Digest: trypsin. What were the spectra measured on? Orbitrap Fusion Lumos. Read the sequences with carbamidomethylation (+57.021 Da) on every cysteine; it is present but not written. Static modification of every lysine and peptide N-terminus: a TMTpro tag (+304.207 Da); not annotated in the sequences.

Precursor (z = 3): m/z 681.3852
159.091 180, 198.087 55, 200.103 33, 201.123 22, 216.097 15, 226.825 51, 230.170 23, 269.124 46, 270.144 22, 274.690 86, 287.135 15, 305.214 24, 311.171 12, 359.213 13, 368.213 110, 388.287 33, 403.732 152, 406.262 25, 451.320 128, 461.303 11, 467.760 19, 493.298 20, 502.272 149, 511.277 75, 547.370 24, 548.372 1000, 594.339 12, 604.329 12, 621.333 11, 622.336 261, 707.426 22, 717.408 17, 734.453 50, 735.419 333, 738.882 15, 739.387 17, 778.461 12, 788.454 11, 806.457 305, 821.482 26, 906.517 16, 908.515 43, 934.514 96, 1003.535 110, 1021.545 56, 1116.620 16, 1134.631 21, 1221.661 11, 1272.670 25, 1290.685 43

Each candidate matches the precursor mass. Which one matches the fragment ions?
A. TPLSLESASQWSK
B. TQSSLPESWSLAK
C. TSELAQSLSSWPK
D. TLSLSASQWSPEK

Choose C, TSELAQSLSSWPK. Per candidate, the matched b and y ions number 2 for A, 4 for B, 15 for C and 2 for D.

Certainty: 0.99
Matched peaks: 548.372 y2; 735.419 b4; 806.457 b5; 622.336 b3; 159.091 Imm-W; 451.320 y1; 1003.535 b7-H2O; 934.514 b6; 274.690 y2^2+; 1021.545 b7; 198.087 internal QS-H2O; 734.453 y3; 269.124 internal AQS-H2O; 1290.685 b10-H2O; 908.515 y5; 200.103 internal AQ; 821.482 y4; 406.262 b1; 305.214 tag ion; 201.123 internal SL; 707.426 a4; 1134.631 b8; 493.298 b2; 717.408 b4-H2O; 906.517 a6; 1116.620 b8-H2O; 287.135 internal AQS; 216.097 internal QS; 359.213 y3-NH3^2+; 604.329 b3-H2O; 778.461 a5; 594.339 a3; 788.454 b5-H2O; 1221.661 b9